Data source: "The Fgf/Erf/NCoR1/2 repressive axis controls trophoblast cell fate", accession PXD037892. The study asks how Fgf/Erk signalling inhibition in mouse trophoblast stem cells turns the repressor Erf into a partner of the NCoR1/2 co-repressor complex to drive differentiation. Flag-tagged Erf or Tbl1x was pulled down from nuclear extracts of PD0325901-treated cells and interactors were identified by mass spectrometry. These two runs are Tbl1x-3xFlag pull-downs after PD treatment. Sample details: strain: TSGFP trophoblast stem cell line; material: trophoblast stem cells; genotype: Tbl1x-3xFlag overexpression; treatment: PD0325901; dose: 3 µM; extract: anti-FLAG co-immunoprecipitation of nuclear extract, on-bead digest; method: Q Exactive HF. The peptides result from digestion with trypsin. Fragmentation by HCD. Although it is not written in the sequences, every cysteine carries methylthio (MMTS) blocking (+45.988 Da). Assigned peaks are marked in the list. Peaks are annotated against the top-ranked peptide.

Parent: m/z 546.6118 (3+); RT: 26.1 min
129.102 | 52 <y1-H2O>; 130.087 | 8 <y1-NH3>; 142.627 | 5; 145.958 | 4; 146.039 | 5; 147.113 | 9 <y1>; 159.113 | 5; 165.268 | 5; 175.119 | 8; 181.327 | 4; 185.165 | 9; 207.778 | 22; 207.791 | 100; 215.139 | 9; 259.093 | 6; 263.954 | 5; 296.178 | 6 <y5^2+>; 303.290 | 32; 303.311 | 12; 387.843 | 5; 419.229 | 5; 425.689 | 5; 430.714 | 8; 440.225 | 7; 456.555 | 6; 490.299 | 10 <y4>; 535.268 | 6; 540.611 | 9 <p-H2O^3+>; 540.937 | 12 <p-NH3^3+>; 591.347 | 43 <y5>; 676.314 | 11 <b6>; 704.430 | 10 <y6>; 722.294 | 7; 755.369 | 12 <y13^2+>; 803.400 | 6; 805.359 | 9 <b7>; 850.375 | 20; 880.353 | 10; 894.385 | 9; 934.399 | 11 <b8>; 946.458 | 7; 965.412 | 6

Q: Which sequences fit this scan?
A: KSETTEEELTSQKK
Reliability: 99%

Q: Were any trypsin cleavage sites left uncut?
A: Number missed: 2, directly after K1 and K13.

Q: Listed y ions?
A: y1, y4, y5, y6 and y13.

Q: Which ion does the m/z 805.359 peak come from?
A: m/z: 805.359 | Ion: b7 | Description: the first 7 residues (KSETTEE), charge 1+